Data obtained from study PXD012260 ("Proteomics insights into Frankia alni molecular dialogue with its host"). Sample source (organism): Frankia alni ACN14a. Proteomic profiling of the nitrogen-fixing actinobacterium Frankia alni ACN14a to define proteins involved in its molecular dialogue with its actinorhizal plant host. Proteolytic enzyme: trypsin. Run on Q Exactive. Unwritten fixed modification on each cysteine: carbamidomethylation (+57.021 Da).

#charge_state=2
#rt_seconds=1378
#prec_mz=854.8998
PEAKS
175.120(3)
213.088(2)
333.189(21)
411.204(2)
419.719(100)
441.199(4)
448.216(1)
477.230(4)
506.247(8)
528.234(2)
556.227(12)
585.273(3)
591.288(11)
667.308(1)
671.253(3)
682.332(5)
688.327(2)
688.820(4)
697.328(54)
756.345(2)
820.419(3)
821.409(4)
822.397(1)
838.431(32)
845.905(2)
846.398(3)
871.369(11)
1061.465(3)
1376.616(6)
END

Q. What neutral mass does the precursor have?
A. Multiplying (m/z − 1.00728) by 2 gives a neutral mass of 1707.785 Da.

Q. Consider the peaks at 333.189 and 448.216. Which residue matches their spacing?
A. Peak-to-peak difference 115.027; matches aspartate (D), residue mass 115.027.

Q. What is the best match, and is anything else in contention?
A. LSDPDLDDPRHDTGR
Reliability: firm, 99%
Alternatives: none close

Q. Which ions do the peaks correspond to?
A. y1 at 175.12; int. DP at 213.09; y3 at 333.19; y7-NH3²⁺ at 411.20; y7²⁺ at 419.72; int. DPDL at 441.20; y4 at 448.22; y8²⁺ at 477.23; int. DPRH at 506.25; b5 at 528.23; int. PDLDD at 556.23; y5 at 585.27; y10²⁺ at 591.29; y12-H2O²⁺ at 688.33; y12²⁺ at 697.33; b7 at 756.35; y7-H2O at 820.42; y7-NH3 at 821.41; y7 at 838.43; precursor-H2O²⁺ at 845.91; precursor-NH3²⁺ at 846.40; b8 at 871.37; b12 at 1376.62